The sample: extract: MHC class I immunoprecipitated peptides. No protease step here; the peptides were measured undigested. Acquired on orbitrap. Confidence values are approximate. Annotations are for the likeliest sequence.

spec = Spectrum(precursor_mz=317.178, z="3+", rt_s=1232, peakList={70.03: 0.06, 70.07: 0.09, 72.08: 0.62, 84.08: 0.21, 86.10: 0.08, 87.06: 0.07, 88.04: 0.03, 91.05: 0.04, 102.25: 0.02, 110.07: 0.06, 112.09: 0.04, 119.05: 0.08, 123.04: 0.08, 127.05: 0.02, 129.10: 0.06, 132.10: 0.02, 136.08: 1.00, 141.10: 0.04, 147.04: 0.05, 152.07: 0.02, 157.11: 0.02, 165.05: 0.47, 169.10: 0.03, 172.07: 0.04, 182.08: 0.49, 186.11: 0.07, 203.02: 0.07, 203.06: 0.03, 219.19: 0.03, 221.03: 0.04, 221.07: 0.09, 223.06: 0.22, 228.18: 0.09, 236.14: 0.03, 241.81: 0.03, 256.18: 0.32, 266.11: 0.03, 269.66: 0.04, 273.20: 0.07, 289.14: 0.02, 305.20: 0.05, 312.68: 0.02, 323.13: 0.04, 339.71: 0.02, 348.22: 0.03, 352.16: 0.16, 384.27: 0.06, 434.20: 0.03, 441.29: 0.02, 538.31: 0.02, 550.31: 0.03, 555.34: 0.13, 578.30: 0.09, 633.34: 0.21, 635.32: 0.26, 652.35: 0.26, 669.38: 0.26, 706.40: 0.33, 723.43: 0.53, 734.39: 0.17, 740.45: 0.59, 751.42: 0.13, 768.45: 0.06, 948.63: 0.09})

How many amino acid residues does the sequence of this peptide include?
Residue count: 8.

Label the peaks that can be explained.
182.08 y1+ +Y, 256.18 b2+ +RV, 384.27 b3+ +K, 441.29 b4+ +G, 555.34 b5+ +N, 669.38 b6+ +N, 768.45 b7+ +V, 538.31 b5-NH3+, 269.66 b5-NH3++, 652.35 b6-NH3+, 751.42 b7-NH3+, 228.18 a2+, 740.45 a7+, 172.07 internal GN, 72.08 Imm-V, 84.08 Imm-K-NH3, 87.06 Imm-N, 112.09 Imm-R-NH3, 136.08 Imm-Y

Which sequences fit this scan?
{"RVKGNNVY": "99%"}

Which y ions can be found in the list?
y1.